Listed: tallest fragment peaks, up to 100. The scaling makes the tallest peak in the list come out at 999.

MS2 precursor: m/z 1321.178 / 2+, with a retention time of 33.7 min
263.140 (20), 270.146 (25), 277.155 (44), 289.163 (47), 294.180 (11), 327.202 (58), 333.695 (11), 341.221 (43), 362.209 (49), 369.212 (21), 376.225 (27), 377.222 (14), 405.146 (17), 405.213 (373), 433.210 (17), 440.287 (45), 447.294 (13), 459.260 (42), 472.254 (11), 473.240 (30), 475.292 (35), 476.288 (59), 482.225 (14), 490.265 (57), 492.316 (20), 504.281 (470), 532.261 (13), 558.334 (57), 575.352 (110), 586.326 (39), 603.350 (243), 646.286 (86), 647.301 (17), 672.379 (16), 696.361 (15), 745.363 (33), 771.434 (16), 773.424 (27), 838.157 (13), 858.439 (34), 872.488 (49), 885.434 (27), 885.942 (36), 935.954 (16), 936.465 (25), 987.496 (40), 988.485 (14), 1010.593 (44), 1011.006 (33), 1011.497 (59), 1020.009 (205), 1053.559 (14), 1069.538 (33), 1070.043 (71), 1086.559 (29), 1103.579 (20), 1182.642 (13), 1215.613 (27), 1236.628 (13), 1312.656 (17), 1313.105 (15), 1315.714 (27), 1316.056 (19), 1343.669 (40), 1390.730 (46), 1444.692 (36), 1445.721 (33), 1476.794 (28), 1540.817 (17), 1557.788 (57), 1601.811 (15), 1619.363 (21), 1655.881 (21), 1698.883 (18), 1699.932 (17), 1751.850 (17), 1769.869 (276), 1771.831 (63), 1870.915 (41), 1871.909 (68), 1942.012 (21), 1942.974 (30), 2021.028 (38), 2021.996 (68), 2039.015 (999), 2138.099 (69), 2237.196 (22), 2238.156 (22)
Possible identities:
* YLQVVPATPDLTGAEVELVNQDNR | confident, 99%
PTMs: none; Elemental formula: C115H185N31O40; Calculated monoisotopic mass: 2640.3395 Da; Matched intensity: 79%; Protein's organism: Myxococcus xanthus; Observed mass: 2640.341 Da
What each peak is:
ion	m/z
y2	289.16
y5	646.29
y6	745.36
y7	858.44
y8	987.50
y9	1086.56
y10	1215.61
y12	1343.67
y13	1444.69
y14	1557.79
y16	1769.87
y16^2	885.43
y17	1870.92
y17^2	935.95
y19	2039.02
y19^2	1020.01
y20	2138.10
y20^2	1069.54
b2	277.16
b3	405.21
b4	504.28
b5	603.35
b7	771.43
b8	872.49
b21	2238.16
y16-18	1751.85
y19-18	2021.03
y19-17	2022.00
y19-18^2	1011.01
y19-17^2	1011.50
b5-17	586.33
a3	377.22
a4	476.29
a5	575.35
prec-17^2	1312.66
internal-PAT	270.15
internal-QVV	327.20
internal-LQV	341.22
internal-VPAT	369.21
internal-LQVV	440.29
internal-PATPD	482.23
y16^2 13C	885.94
y20^2 13C	1070.04
y17 13C	1871.91

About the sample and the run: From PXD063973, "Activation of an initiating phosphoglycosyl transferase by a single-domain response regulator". Organism(s): Myxococcus xanthus DK 1622. The digest was prepared with trypsin. These are HCD spectra acquired on Orbitrap Exploris 480.